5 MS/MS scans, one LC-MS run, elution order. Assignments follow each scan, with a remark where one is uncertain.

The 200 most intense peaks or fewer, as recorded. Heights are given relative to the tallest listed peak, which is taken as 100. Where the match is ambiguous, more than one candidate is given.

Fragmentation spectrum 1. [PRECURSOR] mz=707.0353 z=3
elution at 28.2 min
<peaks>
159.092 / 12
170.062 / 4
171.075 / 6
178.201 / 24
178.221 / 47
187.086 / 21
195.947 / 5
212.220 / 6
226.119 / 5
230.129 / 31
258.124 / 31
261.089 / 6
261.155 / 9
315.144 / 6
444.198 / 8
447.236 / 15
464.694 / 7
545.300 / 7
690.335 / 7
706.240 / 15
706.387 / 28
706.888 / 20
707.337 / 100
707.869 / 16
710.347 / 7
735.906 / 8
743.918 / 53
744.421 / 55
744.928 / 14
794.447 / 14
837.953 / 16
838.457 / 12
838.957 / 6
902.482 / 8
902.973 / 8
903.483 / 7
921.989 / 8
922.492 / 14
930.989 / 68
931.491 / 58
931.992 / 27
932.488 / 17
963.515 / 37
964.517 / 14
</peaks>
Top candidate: AWGESTPLANKPGKQSGHPR at M+1 - 0.90
Fragment matches:
y9	963.52
y14++	743.92
y15++	794.45
y16++	837.95
y17++	902.48
y18++	930.99
b2	258.12
b3	315.14
y18-H2O++	921.99
a2	230.13
W immonium	159.09
y14++ isotope	744.42
y14++ 2nd isotope	744.93
y16++ isotope	838.46
y16++ 2nd isotope	838.96
y18-H2O++ isotope	922.49
y18++ isotope	931.49
y18++ 2nd isotope	931.99
y18++ 3rd isotope	932.49
y9 isotope	964.52

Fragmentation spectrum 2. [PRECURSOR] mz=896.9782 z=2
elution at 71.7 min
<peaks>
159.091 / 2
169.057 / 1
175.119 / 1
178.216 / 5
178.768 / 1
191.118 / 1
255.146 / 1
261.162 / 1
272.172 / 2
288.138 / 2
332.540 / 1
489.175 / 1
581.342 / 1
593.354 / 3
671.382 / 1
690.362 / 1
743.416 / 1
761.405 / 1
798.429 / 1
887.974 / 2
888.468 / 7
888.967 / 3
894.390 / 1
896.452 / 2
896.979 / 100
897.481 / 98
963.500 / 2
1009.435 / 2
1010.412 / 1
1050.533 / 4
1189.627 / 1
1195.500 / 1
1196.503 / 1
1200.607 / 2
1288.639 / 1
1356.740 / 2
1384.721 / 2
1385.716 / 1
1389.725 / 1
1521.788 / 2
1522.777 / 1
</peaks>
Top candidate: MGVVSLRSPSGEALHPR - 0.90
Fragment matches:
y1	175.12
y2	272.17
y5	593.35
y9	963.50
y10	1050.53
b3	288.14
b12	1200.61
b14	1384.72
b15	1521.79
y2-NH3	255.15
y13-NH3	1389.73
a14	1356.74
precursor-H2O++	887.97
precursor-NH3++	888.47
precursor++	896.98
precursor-NH3++ isotope	888.97
precursor++ isotope	897.48
b14 isotope	1385.72

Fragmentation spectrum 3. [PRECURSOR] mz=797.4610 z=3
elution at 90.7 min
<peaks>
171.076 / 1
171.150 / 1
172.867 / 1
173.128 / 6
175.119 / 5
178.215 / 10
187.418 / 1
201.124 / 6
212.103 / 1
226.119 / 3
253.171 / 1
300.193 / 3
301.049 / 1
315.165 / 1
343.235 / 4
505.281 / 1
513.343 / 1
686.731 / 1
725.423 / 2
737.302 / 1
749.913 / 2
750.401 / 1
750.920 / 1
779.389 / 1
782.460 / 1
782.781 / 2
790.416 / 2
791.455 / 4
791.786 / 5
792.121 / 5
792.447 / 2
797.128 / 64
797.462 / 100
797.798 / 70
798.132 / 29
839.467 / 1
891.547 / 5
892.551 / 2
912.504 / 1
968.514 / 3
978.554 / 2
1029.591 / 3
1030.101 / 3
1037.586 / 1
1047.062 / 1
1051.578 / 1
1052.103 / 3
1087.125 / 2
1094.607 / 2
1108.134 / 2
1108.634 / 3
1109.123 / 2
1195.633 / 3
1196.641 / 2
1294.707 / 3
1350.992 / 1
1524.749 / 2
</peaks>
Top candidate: SLNPNRVTFKANRPFLVFIR at M+1 - 0.80
Fragment matches:
y1	175.12
y7	891.55
b2	201.12
b3	315.17
b13++	749.91
b18++	1051.58
b19++	1108.13
y17-NH3++	1029.59
a2	173.13
precursor-NH3+++	791.46
precursor+++	797.13
precursor-NH3+++ isotope	791.79
precursor-NH3+++ 2nd isotope	792.12
precursor+++ isotope	797.46
precursor+++ 2nd isotope	797.80
precursor+++ 3rd isotope	798.13
y7 isotope	892.55
y17-NH3++ isotope	1030.10
b19++ isotope	1108.63

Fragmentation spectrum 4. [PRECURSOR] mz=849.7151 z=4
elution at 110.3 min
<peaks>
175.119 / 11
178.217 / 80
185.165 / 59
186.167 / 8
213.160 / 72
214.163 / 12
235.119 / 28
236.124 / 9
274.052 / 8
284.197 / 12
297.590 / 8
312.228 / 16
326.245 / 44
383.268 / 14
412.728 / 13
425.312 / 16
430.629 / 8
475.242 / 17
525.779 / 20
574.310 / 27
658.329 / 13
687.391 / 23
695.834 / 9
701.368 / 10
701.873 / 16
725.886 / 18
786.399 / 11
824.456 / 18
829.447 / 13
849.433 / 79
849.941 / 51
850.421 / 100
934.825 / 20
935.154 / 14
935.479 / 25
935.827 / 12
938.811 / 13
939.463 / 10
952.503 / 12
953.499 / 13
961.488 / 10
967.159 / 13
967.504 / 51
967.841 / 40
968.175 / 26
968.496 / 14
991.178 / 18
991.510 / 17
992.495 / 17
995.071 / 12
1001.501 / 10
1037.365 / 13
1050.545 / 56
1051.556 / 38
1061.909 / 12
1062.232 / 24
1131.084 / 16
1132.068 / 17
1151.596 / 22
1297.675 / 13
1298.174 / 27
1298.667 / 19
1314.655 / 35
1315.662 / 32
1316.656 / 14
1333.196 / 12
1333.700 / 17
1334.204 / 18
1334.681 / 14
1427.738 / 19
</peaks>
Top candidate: IVLVAPHAGYIFIQTDKTIYTPEHLVHYR at M+1 - 0.99
Species: Macaca mulatta
Fragment matches:
y1	175.12
y3	475.24
y4	574.31
y5	687.39
y6	824.46
y6++	412.73
y7	953.50
y8	1050.55
y8++	525.78
y9	1151.60
y10	1314.66
y11	1427.74
y18++	1131.08
y21++	1297.68
y22++	1333.20
y23+++	934.83
y24+++	967.16
b2	213.16
b3	326.25
b4	425.31
y16-NH3++	992.50
a2	185.17
internal PH	235.12
internal LVA	284.20
internal VLV	312.23
internal VLVA	383.27
a2 isotope	186.17
b2 isotope	214.16
internal PH isotope	236.12
y23+++ isotope	935.15
y8 isotope	1051.56
y21++ isotope	1298.17
y21++ 2nd isotope	1298.67
y10 isotope	1315.66
y10 2nd isotope	1316.66
y22++ isotope	1333.70
y22++ 2nd isotope	1334.20

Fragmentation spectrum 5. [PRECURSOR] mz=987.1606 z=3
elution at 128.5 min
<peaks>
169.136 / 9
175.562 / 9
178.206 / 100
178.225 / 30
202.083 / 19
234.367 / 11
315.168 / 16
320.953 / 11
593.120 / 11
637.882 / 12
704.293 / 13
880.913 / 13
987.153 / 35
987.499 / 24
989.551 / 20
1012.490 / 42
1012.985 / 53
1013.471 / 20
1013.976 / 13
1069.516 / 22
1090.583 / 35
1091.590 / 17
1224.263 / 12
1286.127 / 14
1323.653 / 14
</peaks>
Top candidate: NSLFDYQKNNKDSNSLTTNIMEILR at M+1 - 0.60
Fragment matches:
y8	989.55
y9	1090.58
b2	202.08
b3	315.17
y9 isotope	1091.59

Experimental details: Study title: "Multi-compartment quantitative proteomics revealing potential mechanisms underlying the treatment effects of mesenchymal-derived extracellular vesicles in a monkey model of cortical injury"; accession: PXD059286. This one is from Macaca mulatta. High Select depletion of abundant plasma proteins, detergent-cocktail extraction, precipitation and on-pellet trypsin digestion (SEPOD); nano-LC on 65 cm CSH C18 column, 180 min gradient, Orbitrap Fusion Lumos DDA, 240k MS1, HCD MS2 in Orbitrap. Experimental condition: material: depleted plasma; health: cortical injury of primary motor cortex; time: 14 days after injury (before second infusion). Protein cleavage by trypsin. Instrument: Orbitrap Fusion Lumos (fragmentation by HCD).